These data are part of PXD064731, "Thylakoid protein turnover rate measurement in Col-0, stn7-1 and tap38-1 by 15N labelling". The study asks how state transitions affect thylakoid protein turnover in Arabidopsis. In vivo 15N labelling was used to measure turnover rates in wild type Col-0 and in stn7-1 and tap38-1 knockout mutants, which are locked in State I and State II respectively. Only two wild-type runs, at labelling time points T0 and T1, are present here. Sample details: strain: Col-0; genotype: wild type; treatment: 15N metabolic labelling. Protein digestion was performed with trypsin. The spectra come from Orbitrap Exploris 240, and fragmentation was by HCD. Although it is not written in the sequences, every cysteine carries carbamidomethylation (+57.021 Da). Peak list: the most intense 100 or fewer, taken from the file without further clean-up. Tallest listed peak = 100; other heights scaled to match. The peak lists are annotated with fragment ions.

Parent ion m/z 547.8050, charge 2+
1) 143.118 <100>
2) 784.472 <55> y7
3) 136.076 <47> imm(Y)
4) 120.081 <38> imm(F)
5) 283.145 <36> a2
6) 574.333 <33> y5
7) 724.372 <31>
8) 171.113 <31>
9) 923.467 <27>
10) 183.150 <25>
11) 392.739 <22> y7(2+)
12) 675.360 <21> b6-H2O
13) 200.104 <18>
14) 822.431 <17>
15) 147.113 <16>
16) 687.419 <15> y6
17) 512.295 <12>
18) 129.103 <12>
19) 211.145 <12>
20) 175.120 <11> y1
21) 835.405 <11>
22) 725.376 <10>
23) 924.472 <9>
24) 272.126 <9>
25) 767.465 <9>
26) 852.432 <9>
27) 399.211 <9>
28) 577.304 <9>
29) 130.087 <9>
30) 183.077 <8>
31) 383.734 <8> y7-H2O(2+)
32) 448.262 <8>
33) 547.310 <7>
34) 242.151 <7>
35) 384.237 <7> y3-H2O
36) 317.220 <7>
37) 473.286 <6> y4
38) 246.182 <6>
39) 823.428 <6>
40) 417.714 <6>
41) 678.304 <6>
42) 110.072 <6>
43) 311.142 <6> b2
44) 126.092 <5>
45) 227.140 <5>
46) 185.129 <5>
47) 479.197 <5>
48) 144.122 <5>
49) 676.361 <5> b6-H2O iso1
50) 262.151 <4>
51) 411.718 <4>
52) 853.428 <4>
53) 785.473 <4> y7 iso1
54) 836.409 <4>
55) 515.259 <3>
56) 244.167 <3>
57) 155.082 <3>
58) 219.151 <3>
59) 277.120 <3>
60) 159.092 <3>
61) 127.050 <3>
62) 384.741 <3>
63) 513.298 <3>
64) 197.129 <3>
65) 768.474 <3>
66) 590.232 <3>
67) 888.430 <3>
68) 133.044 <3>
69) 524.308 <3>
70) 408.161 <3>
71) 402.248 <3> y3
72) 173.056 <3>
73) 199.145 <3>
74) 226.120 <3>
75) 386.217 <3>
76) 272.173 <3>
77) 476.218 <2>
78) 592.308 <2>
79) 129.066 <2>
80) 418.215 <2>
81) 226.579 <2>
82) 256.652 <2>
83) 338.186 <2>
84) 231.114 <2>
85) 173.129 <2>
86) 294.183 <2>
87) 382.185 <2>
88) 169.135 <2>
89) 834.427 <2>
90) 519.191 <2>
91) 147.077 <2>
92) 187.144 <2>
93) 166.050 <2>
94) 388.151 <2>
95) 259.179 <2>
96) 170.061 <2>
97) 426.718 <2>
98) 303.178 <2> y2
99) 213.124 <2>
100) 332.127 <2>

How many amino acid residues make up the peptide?
Residue count: 9.

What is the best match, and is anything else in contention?
YFPLTAVQR (almost certain)